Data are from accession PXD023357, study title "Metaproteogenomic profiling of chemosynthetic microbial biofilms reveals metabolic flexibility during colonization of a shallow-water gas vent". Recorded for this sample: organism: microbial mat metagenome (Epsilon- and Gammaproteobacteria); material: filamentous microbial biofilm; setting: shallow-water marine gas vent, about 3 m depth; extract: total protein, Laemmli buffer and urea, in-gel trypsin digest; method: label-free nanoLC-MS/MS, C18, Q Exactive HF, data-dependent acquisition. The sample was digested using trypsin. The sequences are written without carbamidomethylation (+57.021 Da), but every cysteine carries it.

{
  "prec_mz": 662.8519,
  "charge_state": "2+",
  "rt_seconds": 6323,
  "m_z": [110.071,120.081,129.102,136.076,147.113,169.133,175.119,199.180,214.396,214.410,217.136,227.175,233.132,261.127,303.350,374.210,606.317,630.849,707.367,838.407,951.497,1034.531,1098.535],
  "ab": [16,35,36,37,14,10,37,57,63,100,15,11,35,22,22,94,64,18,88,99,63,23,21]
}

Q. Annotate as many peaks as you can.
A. y1 +R (175.119); y6 (606.317); y7 +T (707.367); y8 +M (838.407); y9 +L (951.497); y10 +M[Oxidation] (1098.535); b2 +LI (227.175); b3 +M[Oxidation] (374.210); y10-CH4SO (1034.531); a2 (199.180); parent-CH4SO 2+ (630.849); int IM[Oxidation]-CO (233.132); int IM[Oxidation] (261.127)

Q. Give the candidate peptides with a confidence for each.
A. LIM[Oxidation]LMTGSSSIR 99%

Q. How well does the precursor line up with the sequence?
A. The deviation from the calculated m/z of 662.8518 is +0.2 ppm.